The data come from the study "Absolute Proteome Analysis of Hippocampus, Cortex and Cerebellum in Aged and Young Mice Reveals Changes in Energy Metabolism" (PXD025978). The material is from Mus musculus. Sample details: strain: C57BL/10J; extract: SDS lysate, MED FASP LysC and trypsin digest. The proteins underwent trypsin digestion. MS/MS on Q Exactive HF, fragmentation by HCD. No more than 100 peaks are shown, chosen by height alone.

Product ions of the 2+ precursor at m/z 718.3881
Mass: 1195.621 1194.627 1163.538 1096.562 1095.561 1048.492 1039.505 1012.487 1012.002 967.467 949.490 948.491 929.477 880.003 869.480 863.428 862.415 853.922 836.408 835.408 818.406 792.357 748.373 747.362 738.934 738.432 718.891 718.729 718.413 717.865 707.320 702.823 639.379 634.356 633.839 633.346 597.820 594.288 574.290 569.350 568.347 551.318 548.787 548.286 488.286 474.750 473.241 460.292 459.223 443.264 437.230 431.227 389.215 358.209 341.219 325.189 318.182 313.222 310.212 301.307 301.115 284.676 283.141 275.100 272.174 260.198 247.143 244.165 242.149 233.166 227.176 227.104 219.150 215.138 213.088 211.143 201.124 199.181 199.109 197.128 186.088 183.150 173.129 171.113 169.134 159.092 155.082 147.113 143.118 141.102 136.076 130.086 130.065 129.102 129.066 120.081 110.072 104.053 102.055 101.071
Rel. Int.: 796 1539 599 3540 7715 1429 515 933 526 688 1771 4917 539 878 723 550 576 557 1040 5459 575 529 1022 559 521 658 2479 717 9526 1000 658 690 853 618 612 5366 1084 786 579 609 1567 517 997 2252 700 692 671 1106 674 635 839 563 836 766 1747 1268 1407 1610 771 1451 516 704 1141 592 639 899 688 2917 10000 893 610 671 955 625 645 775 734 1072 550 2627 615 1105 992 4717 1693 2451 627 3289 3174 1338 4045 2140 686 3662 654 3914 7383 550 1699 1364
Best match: GLAVFISDIRNCK
Posterior probability: 0.99
PTMs: none
Calculated mass: 1434.7653 Da
Error: -2.6 ppm
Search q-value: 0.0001
Precursor neutral mass: 1434.762 Da
Marked peaks: [(147.11, "y1"), (633.35, "y5"), (748.37, "y6"), (835.41, "y7"), (948.49, "y8"), (474.75, "y8(2+)"), (1095.56, "y9"), (548.29, "y9(2+)"), (1194.63, "y10"), (597.82, "y10(2+)"), (171.11, "b2"), (242.15, "b3"), (341.22, "b4"), (488.29, "b5"), (129.10, "y1-H2O"), (130.09, "y1-NH3"), (143.12, "a2"), (313.22, "a4"), (460.29, "a5"), (173.13, "int(IS-CO)"), (201.12, "int(IS)"), (219.15, "int(VF-CO)"), (247.14, "int(VF)"), (318.18, "int(AVF)"), (120.08, "imm. F"), (548.79, "y9(2+) iso1"), (836.41, "y7 iso1"), (949.49, "y8 iso1"), (1096.56, "y9 iso1"), (1195.62, "y10 iso1")]